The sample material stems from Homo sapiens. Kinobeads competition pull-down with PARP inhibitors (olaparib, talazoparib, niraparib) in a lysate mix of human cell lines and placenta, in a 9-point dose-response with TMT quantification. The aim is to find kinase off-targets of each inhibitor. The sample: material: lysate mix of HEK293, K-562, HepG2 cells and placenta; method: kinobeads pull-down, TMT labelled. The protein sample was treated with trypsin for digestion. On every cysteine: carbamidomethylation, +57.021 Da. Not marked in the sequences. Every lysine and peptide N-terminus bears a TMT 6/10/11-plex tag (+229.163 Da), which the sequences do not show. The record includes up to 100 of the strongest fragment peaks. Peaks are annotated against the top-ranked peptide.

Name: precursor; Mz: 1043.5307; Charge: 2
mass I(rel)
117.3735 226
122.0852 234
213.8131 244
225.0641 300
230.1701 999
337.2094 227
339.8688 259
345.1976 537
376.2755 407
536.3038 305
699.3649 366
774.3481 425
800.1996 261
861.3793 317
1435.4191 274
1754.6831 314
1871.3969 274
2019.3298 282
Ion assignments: {"376.2755": "y1", "536.3038": "y2", "699.3649": "y3", "345.1976": "b1", "774.3481": "b5", "861.3793": "b6", "230.1701": "cleaved tag"}
Candidate sequences:
- DQEGDSAAALSLYCK (confidence 90%)
Formula: C83[13C]8H146N20[15N]2O31S
Intensity explained: 54%
Bond coverage: 6 of 14
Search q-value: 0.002
From protein: Serine/threonine-protein kinase ULK3 (ULK3, Q6PHR2)
Position in protein: 295-309
Neutral mass: 2085.047 Da
Order not shown by the fragments: Q2-D5, A7-L12